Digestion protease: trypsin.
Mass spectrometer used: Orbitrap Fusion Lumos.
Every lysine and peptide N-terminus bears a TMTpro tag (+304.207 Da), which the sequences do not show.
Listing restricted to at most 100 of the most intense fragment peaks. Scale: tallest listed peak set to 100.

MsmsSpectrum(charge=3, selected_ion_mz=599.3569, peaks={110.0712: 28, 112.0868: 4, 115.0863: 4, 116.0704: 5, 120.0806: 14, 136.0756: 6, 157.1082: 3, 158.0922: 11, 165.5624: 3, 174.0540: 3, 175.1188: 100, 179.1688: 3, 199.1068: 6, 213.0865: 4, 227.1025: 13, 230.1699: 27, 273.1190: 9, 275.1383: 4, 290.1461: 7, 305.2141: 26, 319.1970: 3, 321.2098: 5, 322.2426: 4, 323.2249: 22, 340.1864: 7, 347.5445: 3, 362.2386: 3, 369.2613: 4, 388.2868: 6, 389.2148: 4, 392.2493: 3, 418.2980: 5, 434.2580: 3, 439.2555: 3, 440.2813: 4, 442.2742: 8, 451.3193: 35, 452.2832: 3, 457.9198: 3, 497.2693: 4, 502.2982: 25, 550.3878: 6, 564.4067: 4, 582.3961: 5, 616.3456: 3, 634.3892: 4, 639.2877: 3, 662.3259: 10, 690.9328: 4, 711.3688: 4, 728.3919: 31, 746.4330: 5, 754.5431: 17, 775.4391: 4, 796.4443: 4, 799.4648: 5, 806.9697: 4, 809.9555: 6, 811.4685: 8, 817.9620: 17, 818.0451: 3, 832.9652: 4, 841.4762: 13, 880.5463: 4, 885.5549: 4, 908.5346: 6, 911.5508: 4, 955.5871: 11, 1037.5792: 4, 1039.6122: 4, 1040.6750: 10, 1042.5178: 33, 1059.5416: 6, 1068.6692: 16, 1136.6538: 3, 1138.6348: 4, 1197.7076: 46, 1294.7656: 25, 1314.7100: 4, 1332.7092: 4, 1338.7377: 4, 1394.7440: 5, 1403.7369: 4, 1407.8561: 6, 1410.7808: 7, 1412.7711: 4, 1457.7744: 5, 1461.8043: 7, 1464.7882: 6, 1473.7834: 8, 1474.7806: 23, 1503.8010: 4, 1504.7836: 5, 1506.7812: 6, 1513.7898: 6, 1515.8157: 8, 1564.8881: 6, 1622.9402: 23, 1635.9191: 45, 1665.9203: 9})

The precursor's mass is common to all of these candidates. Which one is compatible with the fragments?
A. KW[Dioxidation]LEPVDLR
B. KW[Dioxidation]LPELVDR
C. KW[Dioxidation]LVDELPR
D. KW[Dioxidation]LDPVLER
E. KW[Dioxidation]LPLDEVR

Answer B: KW[Dioxidation]LPELVDR.

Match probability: 0.90
Ions assigned: [(112.09, "immonium R-NH3"), (157.11, "y1-H2O"), (158.09, "y1-NH3"), (175.12, "y1"), (273.12, "y2-NH3"), (290.15, "y2"), (305.21, "tag ion"), (340.19, "internal LPE"), (369.26, "b1++"), (389.21, "y3"), (439.26, "internal PELV"), (502.30, "y4"), (711.37, "y6-NH3"), (728.39, "y6"), (811.47, "b8++"), (841.48, "y7"), (955.59, "b2"), (1040.68, "a3"), (1042.52, "y8-NH3"), (1059.54, "y8"), (1068.67, "b3"), (1294.77, "b5"), (1407.86, "b6")]